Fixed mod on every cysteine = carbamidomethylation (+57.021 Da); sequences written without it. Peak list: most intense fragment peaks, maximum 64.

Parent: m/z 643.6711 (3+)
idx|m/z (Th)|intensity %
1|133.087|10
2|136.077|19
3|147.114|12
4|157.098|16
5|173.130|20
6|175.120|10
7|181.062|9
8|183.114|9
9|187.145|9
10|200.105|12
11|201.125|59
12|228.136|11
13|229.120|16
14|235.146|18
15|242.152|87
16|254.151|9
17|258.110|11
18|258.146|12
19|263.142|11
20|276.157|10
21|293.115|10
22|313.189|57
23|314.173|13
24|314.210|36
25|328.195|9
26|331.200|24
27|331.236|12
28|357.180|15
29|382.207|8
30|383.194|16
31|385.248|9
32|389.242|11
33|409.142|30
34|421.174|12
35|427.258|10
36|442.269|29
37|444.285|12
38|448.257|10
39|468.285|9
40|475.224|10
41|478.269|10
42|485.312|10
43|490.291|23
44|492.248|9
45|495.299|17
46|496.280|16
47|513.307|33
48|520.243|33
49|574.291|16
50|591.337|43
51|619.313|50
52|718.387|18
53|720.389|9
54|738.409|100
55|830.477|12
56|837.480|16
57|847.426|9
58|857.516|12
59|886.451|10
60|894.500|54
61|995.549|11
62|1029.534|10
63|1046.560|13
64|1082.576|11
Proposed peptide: VGAEYVVESTGVFTTLEK (prob. 99%)
PTMs: none; Precursor mass error: +7.0 ppm; Share of listed intensity explained: 40%; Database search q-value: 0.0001; Protein match: Glyceraldehyde-3-phosphate dehydrogenase (8053012, B7PKP9); Location: 87-104
Fragment assignments:
y6	738.409
y8	894.500
b6	619.313
y5	591.337
b5	520.243
y4	490.291
imm. Y	136.077
b7	718.387
y7	837.480
b2	157.098
b4	357.180
y2-H2O	258.146
y1	147.114
int. GAEY	421.174
int. GAE	258.110
y10	1082.576
y3	389.242
b3	228.136
y9	995.549
y2	276.157
a5	492.248
b8	847.426

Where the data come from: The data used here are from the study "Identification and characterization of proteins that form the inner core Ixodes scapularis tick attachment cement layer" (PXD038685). Organisms in this study: Ixodes scapularis and Oryctolagus cuniculus. Sample conditions: extract: urea protein extract, trypsin digest. Peptides were produced with trypsin as the protease. The experiment used Q Exactive HF as its mass spectrometer.